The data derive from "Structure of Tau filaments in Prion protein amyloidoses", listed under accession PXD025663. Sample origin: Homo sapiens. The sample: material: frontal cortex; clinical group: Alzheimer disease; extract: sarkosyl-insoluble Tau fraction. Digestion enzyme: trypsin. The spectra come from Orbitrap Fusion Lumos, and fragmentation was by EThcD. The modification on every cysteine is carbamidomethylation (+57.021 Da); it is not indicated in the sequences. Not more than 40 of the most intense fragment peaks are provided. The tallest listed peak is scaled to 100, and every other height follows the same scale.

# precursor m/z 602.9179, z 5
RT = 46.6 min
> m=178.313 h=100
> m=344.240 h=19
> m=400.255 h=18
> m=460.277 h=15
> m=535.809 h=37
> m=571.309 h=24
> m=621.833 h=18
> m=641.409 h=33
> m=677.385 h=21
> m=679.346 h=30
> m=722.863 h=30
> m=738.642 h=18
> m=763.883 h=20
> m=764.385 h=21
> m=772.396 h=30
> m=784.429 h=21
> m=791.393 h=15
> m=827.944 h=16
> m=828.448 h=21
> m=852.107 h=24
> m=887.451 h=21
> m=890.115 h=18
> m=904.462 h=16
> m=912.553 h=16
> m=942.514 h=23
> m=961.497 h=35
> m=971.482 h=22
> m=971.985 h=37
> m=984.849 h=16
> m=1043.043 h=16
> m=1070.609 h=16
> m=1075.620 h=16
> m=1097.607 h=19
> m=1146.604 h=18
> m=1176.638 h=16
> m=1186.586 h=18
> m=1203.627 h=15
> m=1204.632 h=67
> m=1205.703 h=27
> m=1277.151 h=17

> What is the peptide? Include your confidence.
  RVATPVDWKDGDSVMVLPTIPEEEAKK | 99%

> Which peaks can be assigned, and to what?
344.240 (c3+); 460.277 (z4+H+); 535.809 (c9++); 571.309 (y10++); 621.833 (c11++); 641.409 (c6+); 677.385 (y12++); 679.346 (c12++); 722.863 (c13++); 763.883 (b14++); 764.385 (b14++ 13C); 772.396 (c14++); 784.429 (z14++); 827.944 (z15++); 828.448 (z15++ 13C); 887.451 (c16++); 890.115 (z24+++); 942.514 (c8+); 971.482 (z18++); 971.985 (z18++ 13C); 1043.043 (c19++); 1070.609 (c9+); 1277.151 (c23++)

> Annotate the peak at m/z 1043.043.
The peak at m/z 1043.043 belongs to c19++, i.e. the first 19 residues (RVATPVDWKDGDSVMVLPT), charge 2+.

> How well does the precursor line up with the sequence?
Theoretical m/z = 602.9169, thus error = +1.7 ppm.

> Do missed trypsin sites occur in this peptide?
Missed cleavages: 3; C-terminal to R1, K9 and K26.

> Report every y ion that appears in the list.
y10 and y12.